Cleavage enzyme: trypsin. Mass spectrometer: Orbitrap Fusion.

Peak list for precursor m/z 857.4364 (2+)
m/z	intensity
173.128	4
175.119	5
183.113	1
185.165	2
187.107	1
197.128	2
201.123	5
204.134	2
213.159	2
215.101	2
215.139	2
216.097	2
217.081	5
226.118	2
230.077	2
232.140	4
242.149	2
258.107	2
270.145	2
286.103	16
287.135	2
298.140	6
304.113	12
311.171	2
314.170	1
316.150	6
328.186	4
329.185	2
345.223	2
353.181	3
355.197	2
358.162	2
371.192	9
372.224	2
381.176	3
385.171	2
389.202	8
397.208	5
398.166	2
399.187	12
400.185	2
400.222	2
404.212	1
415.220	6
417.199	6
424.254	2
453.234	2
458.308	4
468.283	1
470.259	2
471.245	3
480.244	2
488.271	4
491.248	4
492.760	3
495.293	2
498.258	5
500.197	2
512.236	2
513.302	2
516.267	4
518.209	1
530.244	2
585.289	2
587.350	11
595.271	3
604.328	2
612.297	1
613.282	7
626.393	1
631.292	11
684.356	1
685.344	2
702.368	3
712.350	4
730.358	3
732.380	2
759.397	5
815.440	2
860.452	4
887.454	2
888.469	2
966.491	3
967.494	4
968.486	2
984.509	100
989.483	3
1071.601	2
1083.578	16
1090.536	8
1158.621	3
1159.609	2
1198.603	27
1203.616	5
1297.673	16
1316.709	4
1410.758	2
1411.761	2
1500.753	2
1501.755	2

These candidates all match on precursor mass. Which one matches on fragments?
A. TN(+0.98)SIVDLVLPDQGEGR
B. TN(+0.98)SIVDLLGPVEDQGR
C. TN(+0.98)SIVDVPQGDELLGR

Choose C, TN(+0.98)SIVDVPQGDELLGR. How many b and y ions does each candidate match? 11 for A, 11 for B and 19 for C.

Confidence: 98%
Annotated peaks:
ion	m/z
SI-CO internal	173.128
y1	175.119
SI-H2O internal	183.113
IV-CO internal	185.165
VD-CO internal	187.107
VP internal	197.128
SI internal	201.123
IV internal	213.159
VD internal	215.101
b2	217.081
PQ internal	226.118
y2	232.140
b3-H2O	286.103
N(+0.98)SI-H2O internal	298.140
b3	304.113
VDV internal	314.170
N(+0.98)SI internal	316.150
IVD internal	328.186
y3	345.223
DEL internal	358.162
a4	389.202
PQGD internal	398.166
b4-H2O	399.187
N(+0.98)SIV internal	415.220
b4	417.199
y4	458.308
DELL internal	471.245
a5	488.271
y9++	492.760
b5-H2O	498.258
b5	516.267
y5	587.350
b6-H2O	613.282
b6	631.292
y6-NH3	685.344
a7	702.368
b7-H2O	712.350
b7	730.358
y7	759.397
y8	887.454
y9-H2O	966.491
y9	984.509
y10	1083.578
y11	1198.603
y12	1297.673
y13	1410.758
y13 isotope	1411.761